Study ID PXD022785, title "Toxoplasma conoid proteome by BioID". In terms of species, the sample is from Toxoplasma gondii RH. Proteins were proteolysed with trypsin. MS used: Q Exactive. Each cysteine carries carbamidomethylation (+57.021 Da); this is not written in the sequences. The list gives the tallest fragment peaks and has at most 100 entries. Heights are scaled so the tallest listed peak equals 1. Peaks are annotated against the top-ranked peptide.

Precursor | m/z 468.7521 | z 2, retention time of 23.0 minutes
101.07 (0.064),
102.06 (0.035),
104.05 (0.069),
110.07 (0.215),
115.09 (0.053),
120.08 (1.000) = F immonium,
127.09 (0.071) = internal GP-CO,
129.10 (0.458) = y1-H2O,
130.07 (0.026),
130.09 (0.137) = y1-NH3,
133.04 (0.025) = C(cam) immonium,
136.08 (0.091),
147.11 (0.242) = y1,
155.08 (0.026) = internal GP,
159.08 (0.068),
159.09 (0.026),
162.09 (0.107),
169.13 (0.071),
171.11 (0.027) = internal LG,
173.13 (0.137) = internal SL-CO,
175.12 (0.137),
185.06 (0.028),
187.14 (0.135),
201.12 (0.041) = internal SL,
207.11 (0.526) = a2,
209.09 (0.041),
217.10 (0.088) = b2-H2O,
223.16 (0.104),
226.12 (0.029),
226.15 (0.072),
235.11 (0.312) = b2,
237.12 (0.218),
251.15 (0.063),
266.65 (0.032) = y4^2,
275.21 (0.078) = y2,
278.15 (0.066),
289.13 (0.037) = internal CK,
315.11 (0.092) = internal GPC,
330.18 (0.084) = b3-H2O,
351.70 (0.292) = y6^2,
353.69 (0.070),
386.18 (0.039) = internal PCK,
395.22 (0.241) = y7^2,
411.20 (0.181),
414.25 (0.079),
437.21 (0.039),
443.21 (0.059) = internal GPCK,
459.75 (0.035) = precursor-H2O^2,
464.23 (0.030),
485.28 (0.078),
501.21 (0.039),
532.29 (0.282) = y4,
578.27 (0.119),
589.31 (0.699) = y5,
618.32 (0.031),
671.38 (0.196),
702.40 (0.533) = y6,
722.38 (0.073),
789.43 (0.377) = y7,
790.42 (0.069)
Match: FSLGPCKK
Estimated confidence: almost certain
Modifications: only the fixed ones; Theoretical neutral mass: 935.4899 Da; Mass error: -0.2 ppm; Share of listed intensity explained: 69%; Protein: Putative U1 snRNP-associated protein Usp106 (BN1205_071760, B9PLM3); Species: Toxoplasma gondii; Precursor neutral mass: 935.490 Da; Order not shown by the fragments: P5-C6